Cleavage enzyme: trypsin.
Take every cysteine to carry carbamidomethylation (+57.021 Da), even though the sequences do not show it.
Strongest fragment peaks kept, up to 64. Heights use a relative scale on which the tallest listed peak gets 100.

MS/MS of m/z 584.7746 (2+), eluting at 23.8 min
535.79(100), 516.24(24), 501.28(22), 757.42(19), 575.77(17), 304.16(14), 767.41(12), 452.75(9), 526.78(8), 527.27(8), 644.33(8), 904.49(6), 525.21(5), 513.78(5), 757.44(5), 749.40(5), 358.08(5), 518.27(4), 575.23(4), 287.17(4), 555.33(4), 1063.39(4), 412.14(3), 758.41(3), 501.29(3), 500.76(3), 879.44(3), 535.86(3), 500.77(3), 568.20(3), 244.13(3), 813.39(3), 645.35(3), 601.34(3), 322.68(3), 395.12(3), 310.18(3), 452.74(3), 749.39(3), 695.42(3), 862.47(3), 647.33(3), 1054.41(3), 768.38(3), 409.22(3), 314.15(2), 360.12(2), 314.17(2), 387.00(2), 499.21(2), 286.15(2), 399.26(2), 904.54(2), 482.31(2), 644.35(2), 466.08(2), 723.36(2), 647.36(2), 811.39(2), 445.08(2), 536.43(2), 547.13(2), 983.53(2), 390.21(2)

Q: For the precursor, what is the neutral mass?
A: Mass (neutral) 1167.535 Da, computed as (m/z − 1.00728) × 2.

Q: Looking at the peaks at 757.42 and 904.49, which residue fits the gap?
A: The distance between the peaks is 147.07, which fits the residue mass of phenylalanine (F), 147.07.

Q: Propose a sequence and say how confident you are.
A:
#1 S(+79.97)PFLKPDER (confident, 99%)

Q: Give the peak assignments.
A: 286.15 [y2-18]; 304.16 [y2]; 314.15 [b3-98]; 322.68 [y5^2+]; 452.75 [y7^2+]; 499.21 [y4-17]; 501.28 [y8^2+]; 516.24 [y4]; 525.21 [b4]; 535.79 [precursor-98^2+]; 555.33 [b5-98]; 575.77 [precursor-18^2+]; 644.33 [y5]; 757.42 [y6]; 767.41 [b7-98]; 904.49 [y7]; 983.53 [y8-18]

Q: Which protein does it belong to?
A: Splicing factor, arginine/serine-rich 19 (SCAF1, Q9H7N4), residues 874 to 882.

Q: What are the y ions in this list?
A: y2, y4, y5, y6, y7 and y8.